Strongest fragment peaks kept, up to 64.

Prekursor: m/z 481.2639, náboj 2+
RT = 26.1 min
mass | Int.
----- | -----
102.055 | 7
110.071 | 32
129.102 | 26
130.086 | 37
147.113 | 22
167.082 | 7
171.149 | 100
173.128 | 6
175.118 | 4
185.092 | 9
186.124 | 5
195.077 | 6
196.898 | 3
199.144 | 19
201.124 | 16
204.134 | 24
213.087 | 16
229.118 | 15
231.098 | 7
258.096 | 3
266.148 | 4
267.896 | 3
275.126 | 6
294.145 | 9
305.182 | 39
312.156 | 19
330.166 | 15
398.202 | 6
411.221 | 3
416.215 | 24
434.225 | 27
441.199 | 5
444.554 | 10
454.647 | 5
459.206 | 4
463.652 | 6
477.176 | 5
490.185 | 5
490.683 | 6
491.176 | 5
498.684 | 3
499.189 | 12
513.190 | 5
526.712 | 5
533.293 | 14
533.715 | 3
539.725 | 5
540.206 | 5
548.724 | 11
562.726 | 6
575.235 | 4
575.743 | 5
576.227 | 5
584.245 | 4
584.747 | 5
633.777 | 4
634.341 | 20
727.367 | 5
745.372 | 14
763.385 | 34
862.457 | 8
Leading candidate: VVETVETGK - firm
Error: +0.5 ppm | Explained intensity: 70% | Bonds covered: 8 of 8 | Measured neutral mass: 960.513 Da | Stretches of unproven order: none
Matched peaks:
immonium E	102.055
y1-H2O	129.102
y1-NH3	130.086
y1	147.113
a2	171.149
internal TV-CO	173.128
y2-H2O	186.124
b2	199.144
internal TV	201.124
y2	204.134
internal ET-H2O	213.087
internal VE	229.118
internal ET	231.098
y3	305.182
internal VET-H2O	312.156
internal VET	330.166
b4-H2O	411.221
y4-H2O	416.215
y4	434.225
internal ETVE	459.206
y5	533.293
y6	634.341
y7-H2O	745.372
y7	763.385
y8	862.457

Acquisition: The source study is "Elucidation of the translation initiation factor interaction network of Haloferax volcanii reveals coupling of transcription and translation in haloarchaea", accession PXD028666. Source species: Haloferax volcanii. Nickel-chelating Sepharose affinity eluates dialyzed, trypsin digested, C18 desalted; nanoLC on 50 cm C18 column, Orbitrap Velos Pro, data-dependent CID or HCD MS/MS; Proteome Discoverer SEQUEST search. Proteins were cut into peptides with trypsin. MS2 spectra: HCD, acquired on LTQ Orbitrap Velos.